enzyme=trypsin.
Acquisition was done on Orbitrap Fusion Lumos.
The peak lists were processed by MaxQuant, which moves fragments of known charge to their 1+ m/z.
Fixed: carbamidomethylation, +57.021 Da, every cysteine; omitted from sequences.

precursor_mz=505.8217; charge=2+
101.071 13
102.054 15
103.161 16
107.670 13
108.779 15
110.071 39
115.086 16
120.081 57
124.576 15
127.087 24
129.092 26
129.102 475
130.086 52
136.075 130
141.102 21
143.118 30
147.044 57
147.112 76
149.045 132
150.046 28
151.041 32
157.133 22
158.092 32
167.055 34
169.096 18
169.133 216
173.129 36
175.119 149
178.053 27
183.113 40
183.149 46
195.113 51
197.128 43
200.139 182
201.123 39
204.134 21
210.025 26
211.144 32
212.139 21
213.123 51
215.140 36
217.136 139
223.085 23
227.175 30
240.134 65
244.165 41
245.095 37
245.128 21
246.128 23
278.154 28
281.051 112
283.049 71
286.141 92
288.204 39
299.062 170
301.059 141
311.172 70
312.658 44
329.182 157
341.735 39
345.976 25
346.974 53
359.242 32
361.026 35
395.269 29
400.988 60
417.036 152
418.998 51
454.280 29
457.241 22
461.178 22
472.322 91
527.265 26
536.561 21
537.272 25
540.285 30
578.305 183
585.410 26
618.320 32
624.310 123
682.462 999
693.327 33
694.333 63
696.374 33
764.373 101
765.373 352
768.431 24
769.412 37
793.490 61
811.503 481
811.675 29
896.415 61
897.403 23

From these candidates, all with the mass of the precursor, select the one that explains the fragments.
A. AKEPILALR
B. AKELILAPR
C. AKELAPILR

Candidate A, AKEPILALR. The matched b and y ions number 10 for A, 6 for B and 7 for C.

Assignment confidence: 0.99
Matched peaks:
175.12 y1+
288.20 y2+
359.24 y3+
472.32 y4+
585.41 y5+
682.46 y6+
341.74 y6++
811.50 y7+
200.14 b2+
329.18 b3+
158.09 y1-NH3+
793.49 y7-H2O+
183.11 b2-NH3+
311.17 b3-H2O+
395.27 internal-PILA
102.05 immonium E